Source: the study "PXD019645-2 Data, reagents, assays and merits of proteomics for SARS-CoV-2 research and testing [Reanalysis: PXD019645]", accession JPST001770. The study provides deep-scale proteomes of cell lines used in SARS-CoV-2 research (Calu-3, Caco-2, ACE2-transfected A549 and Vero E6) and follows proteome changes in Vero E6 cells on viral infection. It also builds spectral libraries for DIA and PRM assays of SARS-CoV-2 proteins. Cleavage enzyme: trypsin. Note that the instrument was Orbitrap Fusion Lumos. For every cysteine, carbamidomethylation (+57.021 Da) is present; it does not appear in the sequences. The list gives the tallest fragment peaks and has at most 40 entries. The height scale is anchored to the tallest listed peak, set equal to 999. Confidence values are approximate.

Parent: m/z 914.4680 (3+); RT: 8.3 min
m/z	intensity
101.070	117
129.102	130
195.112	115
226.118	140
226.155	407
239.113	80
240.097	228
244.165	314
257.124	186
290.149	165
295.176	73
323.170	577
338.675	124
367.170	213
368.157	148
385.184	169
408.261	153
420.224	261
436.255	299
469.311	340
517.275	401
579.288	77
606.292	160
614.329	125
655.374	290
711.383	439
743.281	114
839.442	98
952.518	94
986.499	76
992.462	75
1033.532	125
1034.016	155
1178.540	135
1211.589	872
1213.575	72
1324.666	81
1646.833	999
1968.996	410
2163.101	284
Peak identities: 244.17 [y2 +PK] | 469.31 [y4 +PK] | 655.37 [y6 +GE] | 1211.59 [y12] | 606.29 [y12 2+] | 1324.67 [y13 +I] | 1646.83 [y16 +PPQ] | 1969.00 [y19 +PPQ] | 1033.53 [y20 2+ +P] | 2163.10 [y21 +P] | 257.12 [b2 +QQ] | 385.18 [b3 +Q] | 579.29 [b5 +PP] | 129.10 [y1-H2O] | 226.16 [y2-H2O] | 239.11 [b2-H2O] | 240.10 [b2-NH3] | 367.17 [b3-H2O] | 368.16 [b3-NH3] | 101.07 [a1] | 195.11 [int(PP)] | 226.12 [int(QP)] | 323.17 [int(QPP)] | 420.22 [int(QPPP)] | 436.26 [int(PPQI)] | 517.28 [int(PPPPQ)] | 614.33 [int(PPPPPQ)]
Leading candidate: QQQPPPPPPQPPQIPEGSADGEPKPK (90%)
Modified residues: none; Error: +0.0 ppm; Bonds covered: 11 of 25; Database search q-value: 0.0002